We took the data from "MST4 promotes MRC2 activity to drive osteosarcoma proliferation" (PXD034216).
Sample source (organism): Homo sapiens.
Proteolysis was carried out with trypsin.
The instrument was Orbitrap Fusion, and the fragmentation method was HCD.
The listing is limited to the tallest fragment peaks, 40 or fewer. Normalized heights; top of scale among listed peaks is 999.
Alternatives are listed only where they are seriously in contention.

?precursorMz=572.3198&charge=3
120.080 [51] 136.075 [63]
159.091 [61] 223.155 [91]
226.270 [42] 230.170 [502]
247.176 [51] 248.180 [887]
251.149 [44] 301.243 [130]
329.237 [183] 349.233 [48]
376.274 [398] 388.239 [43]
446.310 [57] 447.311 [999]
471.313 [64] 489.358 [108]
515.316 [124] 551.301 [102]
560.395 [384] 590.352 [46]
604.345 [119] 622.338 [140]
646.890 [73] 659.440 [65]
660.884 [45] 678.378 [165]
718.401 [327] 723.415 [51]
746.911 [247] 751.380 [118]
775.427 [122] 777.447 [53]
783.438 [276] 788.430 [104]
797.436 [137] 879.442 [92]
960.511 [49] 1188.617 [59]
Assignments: {"376.274": "y1", "489.358": "y2", "388.239": "b2", "551.301": "b3", "622.338": "b4", "751.380": "b5", "879.442": "b6", "136.075": "imm Y", "230.170": "cleaved tag"}
Possible identities:
* (+229.16)-ASYAEQLSM(+15.99)LK(+229.16) - 0.99
Mods: a TMT 6/10/11-plex tag on the N-terminus, oxidation on M9 and a TMT 6/10/11-plex tag on K11; Formula: C70[13C]8H129N15[15N]2O23S; Theoretical neutral mass: 1713.9377 Da; Mass error: -0.1 ppm; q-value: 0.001; From protein: Nuclear mitotic apparatus protein 1 (NUMA1, Q14980); Position in protein: 1431-1441; Precursor neutral mass: 1713.938 Da